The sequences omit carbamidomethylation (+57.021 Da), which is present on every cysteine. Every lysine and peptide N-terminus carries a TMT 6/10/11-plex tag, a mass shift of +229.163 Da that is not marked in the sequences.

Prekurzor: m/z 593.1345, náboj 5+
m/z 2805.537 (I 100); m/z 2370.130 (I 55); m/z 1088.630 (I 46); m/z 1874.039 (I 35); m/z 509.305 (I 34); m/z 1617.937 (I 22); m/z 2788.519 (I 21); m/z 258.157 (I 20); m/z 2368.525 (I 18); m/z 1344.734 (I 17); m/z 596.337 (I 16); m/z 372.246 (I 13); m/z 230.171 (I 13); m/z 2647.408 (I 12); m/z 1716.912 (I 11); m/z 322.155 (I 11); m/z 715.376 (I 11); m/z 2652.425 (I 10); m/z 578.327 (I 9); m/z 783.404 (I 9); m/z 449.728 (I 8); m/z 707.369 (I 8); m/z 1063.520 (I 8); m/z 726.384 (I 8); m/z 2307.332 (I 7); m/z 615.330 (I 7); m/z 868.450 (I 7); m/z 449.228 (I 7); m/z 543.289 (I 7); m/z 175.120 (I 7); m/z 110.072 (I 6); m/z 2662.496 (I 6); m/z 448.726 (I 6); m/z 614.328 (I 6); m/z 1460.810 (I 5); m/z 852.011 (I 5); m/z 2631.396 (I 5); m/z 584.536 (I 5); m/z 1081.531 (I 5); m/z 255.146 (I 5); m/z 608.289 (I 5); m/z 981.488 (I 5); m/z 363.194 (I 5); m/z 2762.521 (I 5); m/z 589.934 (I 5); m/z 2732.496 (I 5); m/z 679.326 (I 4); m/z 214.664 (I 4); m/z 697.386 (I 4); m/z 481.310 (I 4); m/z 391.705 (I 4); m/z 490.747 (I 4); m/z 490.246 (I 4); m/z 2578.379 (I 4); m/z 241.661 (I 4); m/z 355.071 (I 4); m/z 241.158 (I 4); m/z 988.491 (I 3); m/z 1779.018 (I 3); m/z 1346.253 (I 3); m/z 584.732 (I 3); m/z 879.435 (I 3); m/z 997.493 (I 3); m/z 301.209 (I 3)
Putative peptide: unidentified

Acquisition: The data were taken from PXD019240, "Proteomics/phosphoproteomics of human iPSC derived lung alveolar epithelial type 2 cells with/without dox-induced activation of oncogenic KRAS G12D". The sample originates from Homo sapiens. Sample details: strain: iPSC line with NKX2-1 GFP and SFTPC tdTomato reporters; material: iPSC-derived alveolar epithelial type 2 cells; genotype: doxycycline-inducible KRAS G12D in AAVS1; extract: whole proteome; tmt mix: doxycycline vs vehicle. Peptides were generated by digestion with trypsin. Tandem mass spectra were obtained on Q Exactive HF-X. Multiply charged fragments may be listed at their singly charged m/z, since the data were charge-deconvoluted.